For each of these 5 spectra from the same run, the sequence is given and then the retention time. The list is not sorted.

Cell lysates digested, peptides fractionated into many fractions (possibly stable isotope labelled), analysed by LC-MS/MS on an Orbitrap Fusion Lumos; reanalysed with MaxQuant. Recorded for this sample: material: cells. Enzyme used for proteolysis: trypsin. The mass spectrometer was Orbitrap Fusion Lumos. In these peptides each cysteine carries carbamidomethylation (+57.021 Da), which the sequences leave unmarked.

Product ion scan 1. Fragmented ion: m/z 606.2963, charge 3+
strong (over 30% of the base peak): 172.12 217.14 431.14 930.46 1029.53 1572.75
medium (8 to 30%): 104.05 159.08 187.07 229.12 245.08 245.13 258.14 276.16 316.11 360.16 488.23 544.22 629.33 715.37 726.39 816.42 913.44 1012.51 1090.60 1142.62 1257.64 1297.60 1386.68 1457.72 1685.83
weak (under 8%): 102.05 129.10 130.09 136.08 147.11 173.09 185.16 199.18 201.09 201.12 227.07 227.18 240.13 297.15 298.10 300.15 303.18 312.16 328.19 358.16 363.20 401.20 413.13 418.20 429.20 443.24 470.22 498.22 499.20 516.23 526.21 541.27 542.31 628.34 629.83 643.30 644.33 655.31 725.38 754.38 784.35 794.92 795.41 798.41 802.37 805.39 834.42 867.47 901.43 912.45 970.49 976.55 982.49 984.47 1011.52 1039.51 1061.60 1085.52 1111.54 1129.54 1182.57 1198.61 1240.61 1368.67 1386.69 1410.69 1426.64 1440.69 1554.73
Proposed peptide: MLDAEDIVNTARPDEK
Certainty: 99%
Annotated peaks: E immonium 102.05, M immonium 104.05, y1-H2O 129.10, y1-NH3 130.09, y1 147.11, int. DA-CO 159.08, int. TA 173.09, int. DA 187.07, int. AE 201.09, int. LD-CO 201.12, a2 217.14, int. ED-H2O 227.07, int. LD 229.12, int. ED 245.08, b2 245.13, y2-H2O 258.14, y2 276.16, int. DAE-H2O 298.10, int. LDA 300.15, int. DAE 316.11, int. DIV 328.19, int. EDI 358.16, b3 360.16, int. LDAE 429.20, int. DAED 431.14, int. NTAR 443.24, y4-H2O 470.22, y4 488.23, y5 644.33, y6 715.37, y7-H2O 798.41, y7 816.42, y8-H2O 912.45, y8-NH3 913.44, y8 930.46, y9-H2O 1011.52, y9-NH3 1012.51, y9 1029.53, y10 1142.62, y11-NH3 1240.61, y11 1257.64, y12-H2O 1368.67, y12 1386.68, y13-NH3 1440.69, y13 1457.72, y14-H2O 1554.73, y14 1572.75, y15 1685.83
Elution time: 10.1 minutes

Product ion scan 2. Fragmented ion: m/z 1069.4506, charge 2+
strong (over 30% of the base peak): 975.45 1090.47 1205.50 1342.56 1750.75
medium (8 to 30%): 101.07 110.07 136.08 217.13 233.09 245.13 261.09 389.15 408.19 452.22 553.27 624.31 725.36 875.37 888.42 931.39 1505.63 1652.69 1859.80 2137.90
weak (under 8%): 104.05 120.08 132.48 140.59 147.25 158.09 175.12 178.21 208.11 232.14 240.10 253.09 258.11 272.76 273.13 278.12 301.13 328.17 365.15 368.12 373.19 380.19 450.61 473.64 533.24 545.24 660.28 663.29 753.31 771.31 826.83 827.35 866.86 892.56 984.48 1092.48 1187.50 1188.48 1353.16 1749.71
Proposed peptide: MEQPFYHDDSYTATGYGR
Certainty: 99%
Annotated peaks: Q immonium 101.07, M immonium 104.05, H immonium 110.07, F immonium 120.08, Y immonium 136.08, y1-NH3 158.09, y1 175.12, int. PF-CO 217.13, y2 232.14, a2 233.09, int. EQ-H2O 240.10, int. PF 245.13, int. HD 253.09, int. EQ 258.11, b2 261.09, int. YH-CO 273.13, int. YH 301.13, int. HDD 368.12, int. QPF 373.19, b3 389.15, int. PFY 408.19, y4 452.22, y5 553.27, y6 624.31, int. PFYHD 660.28, y7 725.36, y13 2+ 753.31, y15-NH3 2+ 866.86, y15 2+ 875.37, y8 888.42, y9 975.45, y10 1090.47, y11-H2O 1187.50, y11-NH3 1188.48, y11 1205.50, y12 1342.56, y13 1505.63, y14 1652.69, y16-H2O 1859.80, p 2137.90
Elution time: 8.6 minutes

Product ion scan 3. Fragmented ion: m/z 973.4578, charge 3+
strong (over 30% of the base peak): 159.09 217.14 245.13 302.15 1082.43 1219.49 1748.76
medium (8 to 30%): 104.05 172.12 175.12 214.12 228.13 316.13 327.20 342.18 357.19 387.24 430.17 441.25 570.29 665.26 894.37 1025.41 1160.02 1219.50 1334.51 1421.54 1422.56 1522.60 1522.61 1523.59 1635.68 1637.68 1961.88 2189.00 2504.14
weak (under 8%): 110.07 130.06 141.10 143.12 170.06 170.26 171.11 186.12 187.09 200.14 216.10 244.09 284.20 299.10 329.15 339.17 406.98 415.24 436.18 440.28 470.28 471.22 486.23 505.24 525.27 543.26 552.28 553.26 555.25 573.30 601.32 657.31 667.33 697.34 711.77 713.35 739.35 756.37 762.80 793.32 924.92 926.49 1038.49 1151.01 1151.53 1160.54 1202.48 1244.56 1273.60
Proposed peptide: MLGLWENLNVIITSDHGMTQCSQDR
Certainty: 99%
Annotated peaks: M immonium 104.05, H immonium 110.07, int. LG-CO 143.12, W immonium 159.09, int. LG 171.11, y1 175.12, int. NV-CO 186.12, int. NL-CO 200.14, int. NV 214.12, int. SQ 216.10, a2 217.14, int. NL 228.13, int. EN 244.09, b2 245.13, int. LGL 284.20, b3 302.15, int. WE 316.13, int. LNV 327.20, int. NLN 342.18, int. GLW 357.19, a4 387.24, b4 415.24, int. WEN 430.17, int. LNVI 440.28, int. NLNV 441.25, int. LGLW 470.28, int. ENLN 471.22, int. GLWE 486.23, y4 505.24, int. LWEN 543.26, b5 601.32, y5 665.26, y6 793.32, y7 894.37, y8 1025.41, y9 1082.43, y20-NH3 2+ 1151.01, y10-NH3 1202.48, y10 1219.49, y11 1334.51, y12 1421.54, y13 1522.60, y14 1635.68, y15 1748.76, y17 1961.88, y19 2189.00, y21 2504.14
Elution time: 15.5 minutes

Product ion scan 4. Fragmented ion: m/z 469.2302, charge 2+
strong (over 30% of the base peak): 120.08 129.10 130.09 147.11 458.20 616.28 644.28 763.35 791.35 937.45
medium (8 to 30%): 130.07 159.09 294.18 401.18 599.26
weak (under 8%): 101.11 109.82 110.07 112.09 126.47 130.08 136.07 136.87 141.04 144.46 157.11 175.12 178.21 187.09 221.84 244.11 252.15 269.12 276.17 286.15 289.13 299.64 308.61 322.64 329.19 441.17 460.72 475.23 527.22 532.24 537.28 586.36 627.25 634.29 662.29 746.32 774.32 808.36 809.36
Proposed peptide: REDGWFK
Certainty: 99%
Annotated peaks: K immonium 101.11, R-NH3 immonium 112.09, F immonium 120.08, y1-H2O 129.10, y1-NH3 130.09, y1 147.11, W immonium 159.09, int. GW 244.11, b2-NH3 269.12, y2-H2O 276.17, b2 286.15, y2 294.18, b5 2+ 322.64, b3 401.18, b4-NH3 441.17, b4 458.20, p-NH3 2+ 460.72, y4 537.28, a5 616.28, b5-NH3 627.25, y5-H2O 634.29, b5 644.28, a6 763.35, b6-NH3 774.32, b6 791.35, p 937.45
Elution time: 5.7 minutes

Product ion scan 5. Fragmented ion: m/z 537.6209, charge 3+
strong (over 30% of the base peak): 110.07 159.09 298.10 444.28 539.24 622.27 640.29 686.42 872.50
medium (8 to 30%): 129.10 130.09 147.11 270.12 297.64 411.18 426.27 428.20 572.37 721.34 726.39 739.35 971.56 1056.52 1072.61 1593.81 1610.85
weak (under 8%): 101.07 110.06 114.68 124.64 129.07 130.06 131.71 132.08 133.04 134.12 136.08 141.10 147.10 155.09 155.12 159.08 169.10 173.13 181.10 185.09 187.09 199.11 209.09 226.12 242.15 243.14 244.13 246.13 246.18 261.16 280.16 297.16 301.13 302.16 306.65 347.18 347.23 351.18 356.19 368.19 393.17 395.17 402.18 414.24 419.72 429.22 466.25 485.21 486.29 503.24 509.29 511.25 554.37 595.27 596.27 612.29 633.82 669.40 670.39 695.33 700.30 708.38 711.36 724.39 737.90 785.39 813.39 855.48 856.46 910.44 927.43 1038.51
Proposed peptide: HCLQTVWNKPTVK
Certainty: 99%
Annotated peaks: Q immonium 101.07, H immonium 110.07, y1-H2O 129.10, y1-NH3 130.09, C(cam) immonium 133.04, y1 147.11, W immonium 159.09, int. PT-H2O 181.10, int. PT 199.11, int. LQ 242.15, int. NK 243.14, y2 246.18, b4 2+ 270.12, b2 298.10, int. WN 301.13, y3 347.23, b3-H2O 393.17, int. CLQ 402.18, b3 411.18, y4-H2O 426.27, y4 444.28, y8 2+ 486.29, a4 511.25, b4 539.24, y5-H2O 554.37, y5 572.37, a5 612.29, b5-H2O 622.27, b5 640.29, y6-NH3 669.40, y6 686.42, a6 711.36, b6-H2O 721.34, b6 739.35, y7-NH3 855.48, y7 872.50, y8 971.56, y9 1072.61, p 1610.85
Elution time: 5.8 minutes